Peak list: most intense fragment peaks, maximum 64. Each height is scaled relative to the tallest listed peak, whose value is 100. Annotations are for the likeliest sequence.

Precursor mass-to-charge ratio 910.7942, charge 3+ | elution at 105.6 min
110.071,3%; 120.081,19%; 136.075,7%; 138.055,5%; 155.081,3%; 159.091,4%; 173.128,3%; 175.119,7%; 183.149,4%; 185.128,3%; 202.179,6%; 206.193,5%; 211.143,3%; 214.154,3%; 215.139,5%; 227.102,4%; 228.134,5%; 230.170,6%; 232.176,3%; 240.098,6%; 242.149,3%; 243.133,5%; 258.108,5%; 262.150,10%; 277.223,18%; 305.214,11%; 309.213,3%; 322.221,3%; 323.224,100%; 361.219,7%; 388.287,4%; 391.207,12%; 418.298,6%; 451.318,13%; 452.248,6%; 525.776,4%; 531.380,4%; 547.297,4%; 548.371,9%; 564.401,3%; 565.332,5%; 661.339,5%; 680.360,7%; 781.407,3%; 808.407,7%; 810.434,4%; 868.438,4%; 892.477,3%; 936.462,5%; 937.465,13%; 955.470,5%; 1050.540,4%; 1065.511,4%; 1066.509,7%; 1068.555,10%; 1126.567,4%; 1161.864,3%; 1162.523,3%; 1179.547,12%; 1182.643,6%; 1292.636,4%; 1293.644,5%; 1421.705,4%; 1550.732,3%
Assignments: imm(F) at 120.08, imm(W) at 159.09, y1 at 175.12, y2 at 262.15, intact tag at 305.21, y3 at 361.22, b1 at 452.25, y4 at 547.30, b2 at 565.33, y5 at 661.34, b3 at 680.36, b4 at 781.41, y6 at 808.41, b5 at 868.44, y7 at 936.46, b6-H2O at 937.47, b6 at 955.47, b7-H2O at 1050.54, y8 at 1065.51, b7 at 1068.56, y9-NH3 at 1162.52, y9 at 1179.55, y10 at 1292.64, b9-NH3 at 1293.64, b10-NH3 at 1421.71
Hits:
  [+304.2071]-M[+15.9949]LN[+0.9840]TSSLLEQLNEQFNWVSR [99%]
Modified residues: a TMTpro tag on the N-terminus, oxidation on M1 and deamidation on N3 | Precursor mass error: -1.7 ppm | Observed mass: 2729.361 Da | Stretches of unproven order: L8-Q10

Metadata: This sample is of Homo sapiens origin. Protease for the digest: trypsin. Spectra were recorded on Orbitrap Exploris 480 using HCD fragmentation.